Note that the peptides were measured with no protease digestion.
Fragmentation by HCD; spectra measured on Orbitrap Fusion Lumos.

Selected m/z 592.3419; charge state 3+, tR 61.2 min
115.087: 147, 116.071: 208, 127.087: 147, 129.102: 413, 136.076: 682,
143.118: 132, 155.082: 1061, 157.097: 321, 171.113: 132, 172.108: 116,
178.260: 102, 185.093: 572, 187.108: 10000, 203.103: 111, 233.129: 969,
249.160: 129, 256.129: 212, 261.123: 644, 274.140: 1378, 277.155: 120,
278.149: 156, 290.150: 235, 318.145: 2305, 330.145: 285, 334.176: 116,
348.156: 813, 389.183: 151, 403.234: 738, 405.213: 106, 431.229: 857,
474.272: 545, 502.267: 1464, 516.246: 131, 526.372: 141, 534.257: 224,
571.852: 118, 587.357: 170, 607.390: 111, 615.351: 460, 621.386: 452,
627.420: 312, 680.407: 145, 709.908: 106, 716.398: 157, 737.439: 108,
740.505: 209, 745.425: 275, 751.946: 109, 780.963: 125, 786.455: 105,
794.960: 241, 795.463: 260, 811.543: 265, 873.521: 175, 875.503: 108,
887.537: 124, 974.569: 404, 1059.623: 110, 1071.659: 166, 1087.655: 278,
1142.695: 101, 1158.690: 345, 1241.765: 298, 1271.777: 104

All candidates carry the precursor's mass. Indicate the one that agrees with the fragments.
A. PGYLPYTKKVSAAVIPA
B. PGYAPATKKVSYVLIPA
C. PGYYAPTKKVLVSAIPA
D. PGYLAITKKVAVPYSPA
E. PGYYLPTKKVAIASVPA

D, PGYLAITKKVAVPYSPA. b and y ion matches: 5 for A, 5 for B, 4 for C, 16 for D and 5 for E.

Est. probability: 0.99
Fragment assignments:
  127.09 a2
  136.08 imm(Y)
  143.12 int(VA-CO)
  155.08 b2
  157.10 int(SP-CO)
  171.11 int(VA)
  185.09 int(SP)
  187.11 y2
  233.13 int(PY-CO)
  249.16 int(YL-CO)
  256.13 y3-H2O
  261.12 int(PY)
  274.14 y3
  277.16 int(YL)
  290.15 a3
  318.15 b3
  330.15 int(PYS-H2O)
  334.18 int(GYL)
  348.16 int(PYS)
  403.23 a4
  405.21 int(GYLA)
  431.23 b4
  474.27 a5
  502.27 b5
  516.25 y5-H2O
  534.26 y5
  571.85 b11 2+
  587.36 a6
  615.35 b6
  621.39 b12 2+
  716.40 b7
  794.96 b15 2+
  795.46 b15 2+ iso1
  1059.62 y10
  1071.66 b10
  1142.70 b11
  1241.77 b12